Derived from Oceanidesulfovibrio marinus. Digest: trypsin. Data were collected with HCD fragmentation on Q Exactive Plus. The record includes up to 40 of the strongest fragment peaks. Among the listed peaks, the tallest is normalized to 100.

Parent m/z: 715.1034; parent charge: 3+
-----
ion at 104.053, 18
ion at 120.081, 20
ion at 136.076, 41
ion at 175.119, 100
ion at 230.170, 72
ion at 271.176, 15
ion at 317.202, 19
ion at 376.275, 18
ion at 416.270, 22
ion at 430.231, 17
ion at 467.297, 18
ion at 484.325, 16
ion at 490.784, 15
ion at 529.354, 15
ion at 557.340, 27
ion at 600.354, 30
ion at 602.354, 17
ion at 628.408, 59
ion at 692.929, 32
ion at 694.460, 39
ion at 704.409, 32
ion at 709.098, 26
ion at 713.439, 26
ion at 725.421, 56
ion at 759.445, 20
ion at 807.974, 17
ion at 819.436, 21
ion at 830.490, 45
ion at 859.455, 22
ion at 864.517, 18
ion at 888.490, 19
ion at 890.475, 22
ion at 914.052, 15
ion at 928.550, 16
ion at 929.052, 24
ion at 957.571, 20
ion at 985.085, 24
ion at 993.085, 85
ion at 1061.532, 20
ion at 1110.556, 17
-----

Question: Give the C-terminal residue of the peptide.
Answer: Arginine, R.

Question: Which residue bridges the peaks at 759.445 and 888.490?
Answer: Delta = 129.045; match: glutamine (Q) with deamidation (residue mass 129.043).

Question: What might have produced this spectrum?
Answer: [TMT6plex]-SVLTEQ[Deamidated]GFK[TMT6plex]PIPVLR, high, 99%

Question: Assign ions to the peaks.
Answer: 175.119 -> y1, 230.170 -> whole tag, 628.408 -> y9 2+, 725.421 -> b9 2+, 830.490 -> b11 2+, 694.460 -> y6, 692.929 -> y10 2+, 709.098 -> prec-H2O 3+, 929.052 -> b13 2+ M+1, 985.085 -> b14 2+, 416.270 -> b2, 759.445 -> b5, 120.081 -> immonium F, 317.202 -> b1, 888.490 -> b6, 864.517 -> y13 2+, 467.297 -> y4-NH3, 807.974 -> y12 2+, 928.550 -> b13 2+, 484.325 -> y4, 271.176 -> y2-NH3, 914.052 -> y14 2+, 529.354 -> b3